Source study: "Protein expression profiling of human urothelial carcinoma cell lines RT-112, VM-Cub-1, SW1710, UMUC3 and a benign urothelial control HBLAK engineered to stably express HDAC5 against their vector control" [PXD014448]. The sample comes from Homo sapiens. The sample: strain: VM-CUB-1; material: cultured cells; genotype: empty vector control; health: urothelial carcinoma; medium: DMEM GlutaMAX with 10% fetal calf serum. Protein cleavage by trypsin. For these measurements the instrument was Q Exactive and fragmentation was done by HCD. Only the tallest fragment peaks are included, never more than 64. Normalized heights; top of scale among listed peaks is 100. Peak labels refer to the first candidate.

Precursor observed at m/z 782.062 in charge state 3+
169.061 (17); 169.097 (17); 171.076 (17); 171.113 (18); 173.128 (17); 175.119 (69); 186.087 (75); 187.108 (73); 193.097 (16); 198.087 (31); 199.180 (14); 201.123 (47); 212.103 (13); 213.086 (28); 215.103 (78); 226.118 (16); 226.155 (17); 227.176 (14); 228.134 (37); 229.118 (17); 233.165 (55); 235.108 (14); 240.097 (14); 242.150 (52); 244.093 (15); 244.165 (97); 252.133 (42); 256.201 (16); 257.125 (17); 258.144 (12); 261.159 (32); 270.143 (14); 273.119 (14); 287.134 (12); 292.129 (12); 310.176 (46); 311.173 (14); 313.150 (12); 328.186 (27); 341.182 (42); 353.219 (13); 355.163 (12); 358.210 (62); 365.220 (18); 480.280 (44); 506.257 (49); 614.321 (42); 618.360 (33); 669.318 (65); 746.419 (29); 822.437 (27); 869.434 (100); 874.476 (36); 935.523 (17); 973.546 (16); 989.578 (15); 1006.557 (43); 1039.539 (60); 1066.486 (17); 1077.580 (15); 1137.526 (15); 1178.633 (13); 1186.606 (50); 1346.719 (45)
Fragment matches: 244.165 (y2), 358.210 (y3), 618.360 (y5), 746.419 (y6), 874.476 (y7), 973.546 (y8), 261.159 (b2), 1137.526 (b11), 226.155 (y2-H2O), 341.182 (y3-NH3), 869.434 (y15-H2O 2+), 233.165 (a2), 292.129 (internal FSG)
Candidate: IFSGPSSEQFGYAVQQFINPK (0.90)
Modifications: none
Elemental formula: C109H158N26O32
Explained intensity: 27%
Bonds covered: 8 of 20
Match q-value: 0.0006
Species: Homo sapiens
Neutral mass: 2343.164 Da
Order taken from the database: I1-F2, S3-G11, Y12-A13, F17-I18, P20-K21